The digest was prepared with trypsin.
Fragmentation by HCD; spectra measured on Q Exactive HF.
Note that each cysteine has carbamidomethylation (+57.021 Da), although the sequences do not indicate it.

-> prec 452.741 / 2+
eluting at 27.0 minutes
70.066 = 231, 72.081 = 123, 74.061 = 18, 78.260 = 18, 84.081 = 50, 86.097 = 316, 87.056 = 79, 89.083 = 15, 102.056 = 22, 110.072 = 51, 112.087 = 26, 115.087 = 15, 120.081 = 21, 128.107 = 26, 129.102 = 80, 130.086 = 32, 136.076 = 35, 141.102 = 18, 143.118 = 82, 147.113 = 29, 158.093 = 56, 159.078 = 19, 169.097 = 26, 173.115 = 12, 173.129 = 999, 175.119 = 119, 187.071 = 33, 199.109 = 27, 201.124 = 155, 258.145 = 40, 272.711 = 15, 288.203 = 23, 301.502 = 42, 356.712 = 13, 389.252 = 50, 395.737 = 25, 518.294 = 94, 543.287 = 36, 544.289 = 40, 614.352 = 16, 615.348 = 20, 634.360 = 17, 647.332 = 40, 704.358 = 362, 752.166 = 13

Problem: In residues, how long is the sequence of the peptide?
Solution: Residues: 8.

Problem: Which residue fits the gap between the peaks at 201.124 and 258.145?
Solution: They sit 57.021 apart, and that matches glycine (G) (residue mass 57.021).

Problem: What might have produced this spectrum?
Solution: SLGEETLR
Match confidence: confident

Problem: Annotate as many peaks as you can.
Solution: imm(T) at 74.061, imm(L/I) at 86.097, imm(E) at 102.056, imm(R-NH3) at 112.087, y1-NH3 at 158.093, internal GE-CO at 159.078, a2 at 173.129, y1 at 175.119, internal GE at 187.071, b2 at 201.124, b3 at 258.145, y2 at 288.203, y3 at 389.252, y4 at 518.294, y5 at 647.332, y6 at 704.358

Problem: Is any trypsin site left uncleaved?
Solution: No site was missed.

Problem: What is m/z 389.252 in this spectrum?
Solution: Ion: y3. m/z: 389.252. Corresponds to the last 3 residues (TLR), charge 1+.

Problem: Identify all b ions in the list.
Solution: b2 and b3.